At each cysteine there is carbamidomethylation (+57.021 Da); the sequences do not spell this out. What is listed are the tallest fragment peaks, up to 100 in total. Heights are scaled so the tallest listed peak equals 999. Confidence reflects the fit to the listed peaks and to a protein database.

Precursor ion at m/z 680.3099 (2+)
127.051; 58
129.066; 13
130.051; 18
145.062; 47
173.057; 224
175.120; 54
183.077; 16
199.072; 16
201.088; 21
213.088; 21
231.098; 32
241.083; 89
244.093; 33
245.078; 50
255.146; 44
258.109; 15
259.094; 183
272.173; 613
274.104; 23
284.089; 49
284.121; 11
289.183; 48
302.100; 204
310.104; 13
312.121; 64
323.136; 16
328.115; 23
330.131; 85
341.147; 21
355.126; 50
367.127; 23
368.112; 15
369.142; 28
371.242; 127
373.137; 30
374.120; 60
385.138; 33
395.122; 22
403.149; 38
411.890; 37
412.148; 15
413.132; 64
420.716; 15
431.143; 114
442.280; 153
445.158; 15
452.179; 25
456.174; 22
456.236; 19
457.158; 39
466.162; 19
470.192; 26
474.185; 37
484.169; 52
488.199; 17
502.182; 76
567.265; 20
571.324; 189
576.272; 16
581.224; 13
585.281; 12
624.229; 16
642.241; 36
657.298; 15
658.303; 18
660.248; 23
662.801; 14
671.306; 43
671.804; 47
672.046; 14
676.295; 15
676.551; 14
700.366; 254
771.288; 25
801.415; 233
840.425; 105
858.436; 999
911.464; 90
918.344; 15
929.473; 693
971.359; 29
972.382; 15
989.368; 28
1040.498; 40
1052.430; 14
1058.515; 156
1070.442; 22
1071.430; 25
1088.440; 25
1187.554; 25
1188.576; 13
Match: GDEEAGTEEAVPR (0.99)
PTMs: none; Formula: C54H86N16O25; Theoretical neutral mass: 1358.5950 Da; Mass error: +7.5 ppm; Share of listed intensity explained: 87%; Organism: Homo sapiens
Labelled peaks:
m/z 129.07: int. AG
m/z 145.06: a2
m/z 173.06: b2
m/z 175.12: y1
m/z 183.08: int. EA-H2O
m/z 201.09: int. EA
m/z 213.09: int. TE-H2O
m/z 231.10: int. TE
m/z 241.08: int. EE-H2O
m/z 245.08: int. DE
m/z 255.15: y2-NH3
m/z 258.11: int. EAG
m/z 259.09: int. EE
m/z 272.17: y2
m/z 274.10: a3
m/z 284.09: b3-H2O
m/z 302.10: b3
m/z 312.12: int. EEA-H2O
m/z 330.13: int. EEA
m/z 371.24: y3
m/z 374.12: int. DEE
m/z 403.15: a4
m/z 413.13: b4-H2O
m/z 420.72: y8-H2O^2+
m/z 431.14: b4
m/z 442.28: y4
m/z 445.16: int. DEEA
m/z 456.24: y9-H2O^2+
m/z 474.19: a5
m/z 484.17: b5-H2O
m/z 502.18: b5
m/z 571.32: y5
m/z 585.28: y11-H2O^2+
m/z 642.24: b7-H2O
m/z 660.25: b7
m/z 671.31: precursor-H2O^2+
m/z 671.80: precursor-H2O^2+ M+1
m/z 700.37: y6
m/z 771.29: b8-H2O
m/z 801.42: y7
m/z 840.43: y8-H2O
m/z 858.44: y8
m/z 911.46: y9-H2O
m/z 918.34: b9
m/z 929.47: y9
m/z 971.36: b10-H2O
m/z 989.37: b10
m/z 1040.50: y10-H2O
m/z 1058.52: y10
m/z 1070.44: b11-H2O
m/z 1088.44: b11
m/z 1187.55: y11

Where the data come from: The sample originates from Homo sapiens. Fragmentation mode: HCD.